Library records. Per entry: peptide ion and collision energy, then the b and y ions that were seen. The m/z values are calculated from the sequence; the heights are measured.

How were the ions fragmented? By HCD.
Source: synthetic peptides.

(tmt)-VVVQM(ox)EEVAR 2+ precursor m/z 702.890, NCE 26
mass 175.1190, I 0.500, assignment y(1)
mass 246.1561, I 0.054, assignment y(2)
mass 329.2386, I 1.000, assignment b(1)
mass 345.2245, I 0.365, assignment y(3)
mass 428.3070, I 0.554, assignment b(2)
mass 474.2671, I 0.351, assignment y(4)
mass 527.3754, I 0.311, assignment b(3)
mass 655.4340, I 0.270, assignment b(4)
mass 750.3451, I 0.081, assignment y(6)
mass 802.4694, I 0.068, assignment b(5)
mass 878.4036, I 0.122, assignment y(7)
mass 931.5120, I 0.135, assignment b(6)
mass 977.4720, I 0.230, assignment y(8)
mass 1060.5546, I 0.189, assignment b(7)
mass 1076.5405, I 0.406, assignment y(9)
mass 1159.6230, I 0.095, assignment b(8)
mass 1230.6602, I 0.135, assignment b(9)

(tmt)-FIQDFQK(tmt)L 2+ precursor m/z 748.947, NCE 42
mass 377.2386, I 1.000, assignment b(1)
mass 489.3598, I 0.260, assignment y(2)
mass 490.3227, I 0.300, assignment b(2)
mass 617.4184, I 0.120, assignment y(3)
mass 618.3813, I 0.160, assignment b(3)
mass 683.4002, I 0.020, assignment b(7)++
mass 733.4082, I 0.530, assignment b(4)
mass 764.4868, I 0.210, assignment y(4)
mass 879.5137, I 0.100, assignment y(5)
mass 880.4766, I 0.100, assignment b(5)
mass 1007.5723, I 0.080, assignment y(6)
mass 1008.5352, I 0.100, assignment b(6)
mass 1120.6564, I 0.050, assignment y(7)

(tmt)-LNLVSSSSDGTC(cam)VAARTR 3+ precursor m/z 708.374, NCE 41
mass 175.1190, I 0.300, assignment y(1)
mass 276.1666, I 0.120, assignment y(2)
mass 287.6746, I 0.040, assignment y(5)++
mass 337.2088, I 0.060, assignment y(6)++
mass 343.2543, I 0.360, assignment b(1)
mass 417.2242, I 0.070, assignment y(7)++
mass 432.2677, I 0.020, assignment y(3)
mass 457.2972, I 0.660, assignment b(2)
mass 467.7480, I 0.050, assignment y(8)++
mass 496.2587, I 1.000, assignment y(9)++
mass 503.3049, I 0.030, assignment y(4)
mass 553.7722, I 0.050, assignment y(10)++
mass 570.3813, I 0.870, assignment b(3)
mass 574.3420, I 0.120, assignment y(5)
mass 597.2882, I 0.030, assignment y(11)++
mass 669.4497, I 0.430, assignment b(4)
mass 673.4104, I 0.050, assignment y(6)
mass 727.8362, I 0.080, assignment y(14)++
mass 756.4817, I 0.200, assignment b(5)
mass 777.3705, I 0.040, assignment y(15)++
mass 833.4410, I 0.050, assignment y(7)
mass 843.5137, I 0.090, assignment b(6)
mass 890.9340, I 0.050, assignment y(17)++
mass 924.4778, I 0.030, assignment b(16)++
mass 930.5458, I 0.070, assignment b(7)
mass 975.0016, I 0.060, assignment b(17)++
mass 991.5102, I 0.110, assignment y(9)
mass 1017.5778, I 0.030, assignment b(8)
mass 1132.6047, I 0.100, assignment b(9)
mass 1189.6262, I 0.030, assignment b(10)

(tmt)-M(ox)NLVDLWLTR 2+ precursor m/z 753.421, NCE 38
mass 175.1190, I 0.530, assignment y(1)
mass 276.1666, I 0.100, assignment y(2)
mass 389.2507, I 0.070, assignment y(3)
mass 491.2485, I 0.040, assignment b(2)
mass 575.3300, I 0.060, assignment y(4)
mass 604.3326, I 0.050, assignment b(3)
mass 688.4141, I 1.000, assignment y(5)
mass 703.4010, I 0.040, assignment b(4)
mass 803.4410, I 0.090, assignment y(6)
mass 818.4280, I 0.130, assignment b(5)
mass 902.5094, I 0.070, assignment y(7)
mass 931.5120, I 0.080, assignment b(6)
mass 1015.5935, I 0.050, assignment y(8)
mass 1117.5913, I 0.020, assignment b(7)
mass 1129.6365, I 0.100, assignment y(9)